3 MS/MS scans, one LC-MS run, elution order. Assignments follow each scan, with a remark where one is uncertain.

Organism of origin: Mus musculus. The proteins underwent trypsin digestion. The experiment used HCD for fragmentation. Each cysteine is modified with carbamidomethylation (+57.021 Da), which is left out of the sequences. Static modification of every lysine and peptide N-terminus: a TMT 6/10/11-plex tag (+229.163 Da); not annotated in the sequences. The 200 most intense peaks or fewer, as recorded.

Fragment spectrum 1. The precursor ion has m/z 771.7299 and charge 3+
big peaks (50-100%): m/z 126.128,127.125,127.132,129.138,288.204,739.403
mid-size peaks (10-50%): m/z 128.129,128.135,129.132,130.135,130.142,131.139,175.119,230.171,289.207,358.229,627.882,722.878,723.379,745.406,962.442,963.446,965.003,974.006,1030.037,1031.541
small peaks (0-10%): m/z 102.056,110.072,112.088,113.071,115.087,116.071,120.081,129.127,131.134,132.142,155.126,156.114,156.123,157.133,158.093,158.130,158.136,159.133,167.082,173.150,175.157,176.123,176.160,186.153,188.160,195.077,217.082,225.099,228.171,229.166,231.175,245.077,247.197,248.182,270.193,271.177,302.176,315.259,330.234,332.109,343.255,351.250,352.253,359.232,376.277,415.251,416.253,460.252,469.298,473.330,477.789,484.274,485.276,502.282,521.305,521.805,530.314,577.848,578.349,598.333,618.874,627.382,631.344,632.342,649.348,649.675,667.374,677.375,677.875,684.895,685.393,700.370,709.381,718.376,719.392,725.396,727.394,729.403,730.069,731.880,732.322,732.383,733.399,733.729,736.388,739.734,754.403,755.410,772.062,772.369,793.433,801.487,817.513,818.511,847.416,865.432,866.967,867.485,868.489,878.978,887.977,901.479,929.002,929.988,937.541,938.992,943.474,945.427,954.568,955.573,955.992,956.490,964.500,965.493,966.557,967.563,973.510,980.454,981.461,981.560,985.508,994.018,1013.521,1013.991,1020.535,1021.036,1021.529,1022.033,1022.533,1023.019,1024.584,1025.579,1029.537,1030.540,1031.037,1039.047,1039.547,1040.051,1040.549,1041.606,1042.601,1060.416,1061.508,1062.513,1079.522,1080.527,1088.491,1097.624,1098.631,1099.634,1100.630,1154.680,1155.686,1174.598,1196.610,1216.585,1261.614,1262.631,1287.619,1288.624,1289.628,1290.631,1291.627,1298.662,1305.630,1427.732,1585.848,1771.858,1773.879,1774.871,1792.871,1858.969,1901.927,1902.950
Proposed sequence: QGSFS(+79.97)EDVISHKGDLR, more likely than not, 75%; or QGS(+79.97)FSEDVISHKGDLR, less likely, 20%
The peaks do not settle the modification site.
Precursor neutral mass: 2312.168 Da
Fragment ions for the first candidate: 102.06 is Imm-E, 110.07 is Imm-H, 112.09 is Imm-R-17, 120.08 is Imm-F, 126.13 is reporter ion, 127.13 is reporter ion, 127.13 is reporter ion, 128.13 is reporter ion, 128.14 is reporter ion, 129.13 is reporter ion, 129.13 is reporter ion, 129.14 is reporter ion, 130.14 is reporter ion, 130.14 is reporter ion, 131.13 is reporter ion, 131.14 is reporter ion, 132.14 is reporter ion 13C, 158.09 is y1-17, 175.12 is y1, 176.12 is y1 13C, 230.17 is whole tag, 231.18 is whole tag 13C, 270.19 is y2-18, 271.18 is y2-17, 288.20 is y2, 289.21 is y2 13C, 330.23 is a1, 358.23 is b1, 359.23 is b1 13C, 415.25 is b2, 416.25 is b2 13C, 460.25 is y4, 477.79 is y6^2, 484.27 is b3-18, 485.28 is b3-18 13C, 502.28 is b3, 521.31 is y7^2, 521.81 is y7^2 13C, 530.31 is internal KGD, 577.85 is y8^2, 578.35 is y8^2 13C, 618.87 is y9-17^2, 627.38 is y9^2, 631.34 is b4-18, 632.34 is b4-18 13C, 649.35 is b4, 667.37 is internal HKGD, 684.90 is y10^2, 685.39 is y10^2 13C, 718.38 is b5-98, 817.51 is y5, 818.51 is y5 13C, 847.42 is b6-98, 937.54 is y6-17, 954.57 is y6, 955.57 is y6 13C, 962.44 is b7-98, 963.45 is b7-98 13C, 964.50 is b14-98^2, 1021.04 is b15-98^2, 1021.53 is b15-98^2 13C, 1022.03 is b15-98^2 13C2, 1022.53 is b15-98^2 13C3, 1024.58 is y7-17, 1025.58 is y7-17 13C, 1041.61 is y7, 1042.60 is y7 13C, 1060.42 is b7, 1061.51 is b8-98, 1062.51 is b8-98 13C, 1154.68 is y8, 1155.69 is y8 13C, 1174.60 is b9-98

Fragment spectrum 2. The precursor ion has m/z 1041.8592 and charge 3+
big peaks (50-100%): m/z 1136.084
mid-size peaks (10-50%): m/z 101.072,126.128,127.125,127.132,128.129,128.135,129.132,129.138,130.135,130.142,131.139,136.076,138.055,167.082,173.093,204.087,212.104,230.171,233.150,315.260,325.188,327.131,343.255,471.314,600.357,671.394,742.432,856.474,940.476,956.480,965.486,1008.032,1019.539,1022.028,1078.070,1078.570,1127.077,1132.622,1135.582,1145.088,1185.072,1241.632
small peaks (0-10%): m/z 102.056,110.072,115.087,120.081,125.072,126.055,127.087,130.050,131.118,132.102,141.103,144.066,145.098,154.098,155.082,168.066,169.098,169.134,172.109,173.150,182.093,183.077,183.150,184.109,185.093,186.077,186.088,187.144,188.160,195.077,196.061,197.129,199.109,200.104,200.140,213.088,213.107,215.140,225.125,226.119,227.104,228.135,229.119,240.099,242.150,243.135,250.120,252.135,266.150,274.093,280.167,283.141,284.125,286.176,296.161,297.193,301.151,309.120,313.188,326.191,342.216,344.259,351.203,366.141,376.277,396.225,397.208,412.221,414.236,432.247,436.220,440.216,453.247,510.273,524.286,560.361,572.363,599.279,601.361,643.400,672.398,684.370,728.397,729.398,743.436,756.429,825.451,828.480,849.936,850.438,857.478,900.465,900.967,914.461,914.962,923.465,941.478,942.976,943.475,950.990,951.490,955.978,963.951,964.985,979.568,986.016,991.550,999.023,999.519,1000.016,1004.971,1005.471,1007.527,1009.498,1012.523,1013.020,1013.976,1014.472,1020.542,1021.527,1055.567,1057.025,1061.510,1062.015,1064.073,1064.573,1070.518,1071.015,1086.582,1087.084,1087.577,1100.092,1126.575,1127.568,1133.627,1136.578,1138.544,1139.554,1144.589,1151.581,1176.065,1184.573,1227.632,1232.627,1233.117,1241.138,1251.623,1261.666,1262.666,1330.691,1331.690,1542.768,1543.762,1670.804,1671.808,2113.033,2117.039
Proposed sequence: LQEAANYIES(+79.97)PDRETILDPNLQATL, almost certain, 98%
Calculated mass: 3122.5376 Da
Precursor neutral mass: 3122.556 Da
Fragment ions: 101.07 is Imm-Q, 102.06 is Imm-E, 126.13 is reporter ion, 127.13 is reporter ion, 127.13 is reporter ion, 128.13 is reporter ion, 128.14 is reporter ion, 129.13 is reporter ion, 129.14 is reporter ion, 130.14 is reporter ion, 130.14 is reporter ion, 131.14 is reporter ion, 132.10 is y1, 136.08 is Imm-Y, 215.14 is y2-18, 230.17 is whole tag, 233.15 is y2, 283.14 is internal QAT-18, 286.18 is y3-18, 301.15 is internal QAT, 313.19 is internal LQA, 315.26 is a1, 325.19 is internal PNL, 326.19 is internal PNL 13C, 327.13 is internal DPN, 343.26 is b1, 344.26 is b1 13C, 414.24 is y4-18, 432.25 is y4, 440.22 is internal LDPN, 453.25 is internal PNLQ, 471.31 is b2, 524.29 is internal PNLQA, 572.36 is a3, 599.28 is internal PDRET, 600.36 is b3, 601.36 is b3 13C, 643.40 is a4, 671.39 is b4, 672.40 is b4 13C, 742.43 is b5, 743.44 is b5 13C, 756.43 is y7, 828.48 is a6, 849.94 is b13-98^2, 850.44 is b13-98^2 13C, 856.47 is b6, 857.48 is b6 13C, 914.46 is b14-98^2, 914.96 is b14-98^2 13C, 964.99 is b15-98^2, 965.49 is b15-98^2 13C, 991.55 is a7, 1004.97 is b15-18^2, 1005.47 is b15-18^2 13C, 1013.98 is b15^2, 1014.47 is b15^2 13C, 1019.54 is b7, 1020.54 is b7 13C, 1021.53 is b16-98^2, 1022.03 is b16-98^2 13C, 1061.51 is b16-18^2, 1062.02 is b16-18^2 13C, 1070.52 is b16^2, 1071.02 is b16^2 13C, 1078.07 is b17-98^2, 1078.57 is b17-98^2 13C, 1132.62 is b8, 1133.63 is b8 13C, 1135.58 is b18-98^2, 1136.08 is b18-98^2 13C, 1136.58 is b18-98^2 13C2, 1176.07 is b18-17^2, 1184.57 is b18^2, 1185.07 is b18^2 13C, 1241.14 is b20-98^2, 1261.67 is b9, 1262.67 is b9 13C, 1330.69 is b10-98, 1331.69 is b10-98 13C, 1542.77 is b12-98, 1543.76 is b12-98 13C

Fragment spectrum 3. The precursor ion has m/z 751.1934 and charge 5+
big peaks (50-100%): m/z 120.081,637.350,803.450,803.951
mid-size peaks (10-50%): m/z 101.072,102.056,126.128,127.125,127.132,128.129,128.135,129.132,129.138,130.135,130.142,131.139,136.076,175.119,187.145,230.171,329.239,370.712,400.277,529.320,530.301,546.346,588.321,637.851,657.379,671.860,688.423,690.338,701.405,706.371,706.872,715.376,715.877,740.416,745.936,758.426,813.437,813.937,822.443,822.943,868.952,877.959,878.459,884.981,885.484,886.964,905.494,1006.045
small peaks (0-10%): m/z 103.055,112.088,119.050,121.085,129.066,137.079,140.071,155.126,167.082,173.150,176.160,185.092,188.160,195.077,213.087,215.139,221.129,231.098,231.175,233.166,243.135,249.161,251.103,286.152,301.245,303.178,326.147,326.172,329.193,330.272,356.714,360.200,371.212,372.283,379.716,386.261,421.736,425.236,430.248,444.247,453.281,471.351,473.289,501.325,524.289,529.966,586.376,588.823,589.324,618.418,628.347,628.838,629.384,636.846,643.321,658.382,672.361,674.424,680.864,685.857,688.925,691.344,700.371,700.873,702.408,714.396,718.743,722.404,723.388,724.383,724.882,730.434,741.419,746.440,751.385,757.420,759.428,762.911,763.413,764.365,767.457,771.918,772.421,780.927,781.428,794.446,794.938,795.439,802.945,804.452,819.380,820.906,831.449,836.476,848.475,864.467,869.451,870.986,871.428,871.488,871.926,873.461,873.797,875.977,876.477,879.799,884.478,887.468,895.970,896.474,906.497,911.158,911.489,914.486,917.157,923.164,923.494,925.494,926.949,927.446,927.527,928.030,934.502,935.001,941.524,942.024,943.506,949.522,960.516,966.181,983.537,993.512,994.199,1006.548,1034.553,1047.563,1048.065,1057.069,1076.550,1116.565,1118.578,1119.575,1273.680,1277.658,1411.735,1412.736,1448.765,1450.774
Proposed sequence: VAEQTFIKDDYLETLSS(+79.97)PKECGLGQR, almost certain, 98%
Calculated mass: 3750.9148 Da
Precursor neutral mass: 3750.931 Da
Fragment ions: 101.07 is Imm-Q, 102.06 is Imm-E, 112.09 is Imm-R-17, 120.08 is Imm-F, 121.09 is Imm-F 13C, 126.13 is reporter ion, 127.13 is reporter ion, 127.13 is reporter ion, 128.13 is reporter ion, 128.14 is reporter ion, 129.13 is reporter ion, 129.14 is reporter ion, 130.14 is reporter ion, 130.14 is reporter ion, 131.14 is reporter ion, 136.08 is Imm-Y, 137.08 is Imm-Y 13C, 175.12 is y1, 187.15 is internal TL-28, 213.09 is internal ET-18, 215.14 is internal TL, 230.17 is whole tag, 231.10 is internal ET, 231.18 is whole tag 13C, 243.14 is internal LE, 286.15 is y2-17, 301.25 is a1, 303.18 is y2, 329.24 is b1, 360.20 is y3, 372.28 is a2, 400.28 is b2, 425.24 is y9^3, 471.35 is internal IK, 473.29 is y4, 501.33 is a3, 529.32 is b3, 530.30 is y5, 586.38 is internal IKD, 588.32 is internal KDD, 589.32 is internal KDD 13C, 618.42 is internal FIK, 628.35 is y9-18^2, 628.84 is y9-17^2, 629.38 is a4, 637.35 is y9^2, 637.85 is y9^2 13C, 657.38 is b4, 658.38 is b4 13C, 671.86 is y10-98^2, 672.36 is y10-98^2 13C, 688.42 is b8^2, 688.93 is b8^2 13C, 690.34 is y6, 691.34 is y6 13C, 701.41 is internal IKDD, 702.41 is internal IKDD 13C, 715.38 is y11-98^2, 715.88 is y11-98^2 13C, 730.43 is a5, 740.42 is b5-18, 741.42 is b5-18 13C, 745.94 is b9^2, 746.44 is b9^2 13C, 751.39 is internal KDDY, 758.43 is b5, 759.43 is b5 13C, 764.37 is y11^2, 771.92 is y12-98^2, 772.42 is y12-98^2 13C, 794.45 is b10-18^2, 794.94 is b10-17^2, 795.44 is b10-17^2 13C, 803.45 is b10^2, 803.95 is b10^2 13C, 804.45 is b10^2 13C2, 819.38 is y7, 820.91 is y12^2, 822.44 is y13-98^2, 822.94 is y13-98^2 13C, 871.43 is y13^2, 871.93 is y13^2 13C, 875.98 is b11-18^2, 876.48 is b11-18^2 13C, 884.98 is b11^2, 885.48 is b11^2 13C, 886.96 is y14-98^2, 887.47 is y14-98^2 13C, 905.49 is b6, 906.50 is b6 13C, 926.95 is y14-18^2, 927.45 is y14-18^2 13C, 941.52 is b12^2, 942.02 is b12^2 13C, 943.51 is y15-98^2, 1006.05 is b13^2, 1006.55 is b13^2 13C, 1047.56 is b14-18^2, 1048.07 is b14-18^2 13C, 1273.68 is y9, 1448.77 is y21-98^2